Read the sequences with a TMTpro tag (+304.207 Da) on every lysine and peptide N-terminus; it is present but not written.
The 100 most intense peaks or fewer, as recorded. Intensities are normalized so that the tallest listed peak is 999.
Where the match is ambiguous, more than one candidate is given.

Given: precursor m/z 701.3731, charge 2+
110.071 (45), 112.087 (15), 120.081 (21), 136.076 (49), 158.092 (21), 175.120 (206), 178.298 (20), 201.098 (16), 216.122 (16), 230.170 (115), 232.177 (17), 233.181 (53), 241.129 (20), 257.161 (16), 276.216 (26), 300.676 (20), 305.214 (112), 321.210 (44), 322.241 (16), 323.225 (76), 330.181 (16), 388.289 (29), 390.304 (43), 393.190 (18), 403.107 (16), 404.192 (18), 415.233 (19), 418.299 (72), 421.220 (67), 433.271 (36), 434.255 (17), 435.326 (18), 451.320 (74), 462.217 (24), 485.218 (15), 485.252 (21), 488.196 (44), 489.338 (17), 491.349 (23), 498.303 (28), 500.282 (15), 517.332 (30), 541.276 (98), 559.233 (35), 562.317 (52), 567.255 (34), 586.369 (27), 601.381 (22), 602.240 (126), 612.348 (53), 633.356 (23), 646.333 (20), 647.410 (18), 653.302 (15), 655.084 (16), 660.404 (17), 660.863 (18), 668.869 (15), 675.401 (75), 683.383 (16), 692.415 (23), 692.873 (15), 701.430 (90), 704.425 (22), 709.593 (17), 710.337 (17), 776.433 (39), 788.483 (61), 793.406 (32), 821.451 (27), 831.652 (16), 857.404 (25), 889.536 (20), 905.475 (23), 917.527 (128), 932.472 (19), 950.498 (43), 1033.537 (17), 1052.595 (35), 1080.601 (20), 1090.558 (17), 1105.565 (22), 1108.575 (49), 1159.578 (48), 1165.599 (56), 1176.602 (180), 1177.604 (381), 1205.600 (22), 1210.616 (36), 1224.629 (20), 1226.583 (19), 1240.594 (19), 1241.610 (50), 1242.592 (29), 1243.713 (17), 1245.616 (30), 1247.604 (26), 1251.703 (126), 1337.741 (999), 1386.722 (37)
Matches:
1. QELLEYM(ox)R (90%)
Chemical formula: C55[13C]7H101N13[15N]2O19S | Precursor mass error: +1.6 ppm | Explained intensity: 18% | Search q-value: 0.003 | Organism: Mus musculus | Observed mass: 1400.732 Da | Order not fixed by the main ion series: Y6-M7
Assignments: immonium R-NH3 at 112.087, immonium Y at 136.076, y1-NH3 at 158.092, y1 at 175.120, tag ion at 305.214, y3-CH4SO at 421.220, b1 at 433.271, y3 at 485.218, b2 at 562.317, a3 at 647.410, b3 at 675.401, y6-CH4SO at 776.433, b4 at 788.483, a5 at 889.536, y7-CH4SO at 905.475, b5 at 917.527

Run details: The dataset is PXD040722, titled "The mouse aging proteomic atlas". Taxon: Mus musculus. Recorded for this sample: strain: C57BL/6J; genotype: wild type; mixed in run: ages 6, 15, 24 and 30 months. Proteins were cut into peptides with trypsin. For these measurements the instrument was Orbitrap Fusion Lumos.